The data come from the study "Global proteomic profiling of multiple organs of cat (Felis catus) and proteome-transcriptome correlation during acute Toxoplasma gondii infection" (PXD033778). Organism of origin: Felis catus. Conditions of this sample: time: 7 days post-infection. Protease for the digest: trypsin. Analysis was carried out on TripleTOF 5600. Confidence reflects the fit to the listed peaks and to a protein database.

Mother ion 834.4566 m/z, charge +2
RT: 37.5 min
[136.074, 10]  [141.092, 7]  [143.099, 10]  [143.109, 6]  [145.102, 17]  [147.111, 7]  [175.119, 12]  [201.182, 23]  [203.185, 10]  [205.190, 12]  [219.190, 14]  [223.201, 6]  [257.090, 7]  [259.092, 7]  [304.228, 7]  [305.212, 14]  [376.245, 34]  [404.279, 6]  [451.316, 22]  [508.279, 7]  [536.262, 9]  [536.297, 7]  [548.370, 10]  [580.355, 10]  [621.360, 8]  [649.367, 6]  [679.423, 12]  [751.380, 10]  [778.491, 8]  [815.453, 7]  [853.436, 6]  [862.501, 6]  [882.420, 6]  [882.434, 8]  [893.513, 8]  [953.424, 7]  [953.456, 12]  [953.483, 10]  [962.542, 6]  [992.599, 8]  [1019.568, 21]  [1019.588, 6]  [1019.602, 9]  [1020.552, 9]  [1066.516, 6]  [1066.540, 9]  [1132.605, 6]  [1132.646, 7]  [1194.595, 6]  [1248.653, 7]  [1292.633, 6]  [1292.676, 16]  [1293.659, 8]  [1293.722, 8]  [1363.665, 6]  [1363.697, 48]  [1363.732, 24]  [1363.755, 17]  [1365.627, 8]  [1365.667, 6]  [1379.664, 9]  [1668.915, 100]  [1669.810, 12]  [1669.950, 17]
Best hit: [iTRAQ8plex]-AC[Carbamidomethyl]IGFGGNLVSIR (very likely)
Modified residues: an iTRAQ 8-plex tag on the N-terminus and carbamidomethylation on C2; Calculated mass: 1666.9132 Da; Cleavages seen: 5 of 12; Order taken from the database: F5-I12
Fragment ions:
m/z 1363.697: b11-NH3
m/z 1019.568: y10
m/z 1292.676: y12
m/z 305.212: whole tag
m/z 175.119: y1
m/z 1132.646: y11
m/z 649.367: b3
m/z 962.542: y9